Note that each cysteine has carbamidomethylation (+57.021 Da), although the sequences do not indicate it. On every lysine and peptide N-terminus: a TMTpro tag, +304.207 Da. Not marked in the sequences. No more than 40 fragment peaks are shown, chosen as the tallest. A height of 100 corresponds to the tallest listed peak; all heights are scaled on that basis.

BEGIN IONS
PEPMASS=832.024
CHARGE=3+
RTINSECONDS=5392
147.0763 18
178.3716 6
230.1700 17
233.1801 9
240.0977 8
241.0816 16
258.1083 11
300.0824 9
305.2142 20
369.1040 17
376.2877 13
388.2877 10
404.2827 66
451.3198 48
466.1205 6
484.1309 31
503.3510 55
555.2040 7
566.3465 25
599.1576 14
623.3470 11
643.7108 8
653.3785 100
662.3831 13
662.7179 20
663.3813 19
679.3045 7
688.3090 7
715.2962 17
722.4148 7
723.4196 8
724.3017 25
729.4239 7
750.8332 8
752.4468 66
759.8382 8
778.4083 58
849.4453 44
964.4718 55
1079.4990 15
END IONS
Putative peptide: VVCDADDS(ph)DS(ph)DVVSDK, 0.99
Bond coverage: 11 of 15
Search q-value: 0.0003
Source protein: Protein IWS1 homolog (Iws1, Q8C1D8)
Protein positions: 359-374
Precursor neutral mass: 2493.050 Da
Explained peaks:
- y3, 653.3785
- y4, 752.4468
- b1, 404.2827
- b4, 778.4083
- b2, 503.3510
- b6, 964.4718
- y1, 451.3198
- b5, 849.4453
- y2, 566.3465
- whole tag, 305.2142
- b3, 663.3813
- b7, 1079.4990
- a1, 376.2877

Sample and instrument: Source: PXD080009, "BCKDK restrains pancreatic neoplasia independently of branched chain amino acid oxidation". Species sampled: Mus musculus. Recorded for this sample: material: pancreas tissue; extract: phosphopeptide enrichment (Fe-NTA). The protease used was trypsin. Which instrument and fragmentation? Orbitrap Fusion Lumos and HCD.